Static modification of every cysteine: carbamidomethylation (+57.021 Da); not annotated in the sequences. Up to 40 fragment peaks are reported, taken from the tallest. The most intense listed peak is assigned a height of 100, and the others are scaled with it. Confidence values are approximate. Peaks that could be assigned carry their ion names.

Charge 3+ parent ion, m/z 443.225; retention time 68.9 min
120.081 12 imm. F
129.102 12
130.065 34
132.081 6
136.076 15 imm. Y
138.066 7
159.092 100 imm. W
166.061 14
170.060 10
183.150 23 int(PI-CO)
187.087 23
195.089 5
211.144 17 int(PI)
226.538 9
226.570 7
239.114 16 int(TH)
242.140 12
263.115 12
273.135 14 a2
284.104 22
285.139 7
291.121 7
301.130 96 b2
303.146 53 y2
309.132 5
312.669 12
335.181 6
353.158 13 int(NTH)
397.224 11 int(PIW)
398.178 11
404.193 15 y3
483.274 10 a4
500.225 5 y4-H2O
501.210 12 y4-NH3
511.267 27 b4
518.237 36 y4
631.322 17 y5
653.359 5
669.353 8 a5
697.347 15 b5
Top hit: YHPIWLNTHF, probability 99%
Mods: none; Elemental formula: C66H86N16O14; Matched intensity: 70%; From protein: L-lysine 2,3-aminomutase (Ferpe_0541, H9UAY6); Protein's organism: Fervidobacterium pennivorans; Measured neutral mass: 1326.653 Da; Peptide ends: one end was not made by the enzyme

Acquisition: The material is from Fervidobacterium pennivorans DSM 9078. Recorded for this sample: strain: DSM 9078; genome: CP003260. Digested with trypsin. Instrument of acquisition: Orbitrap Exploris 480.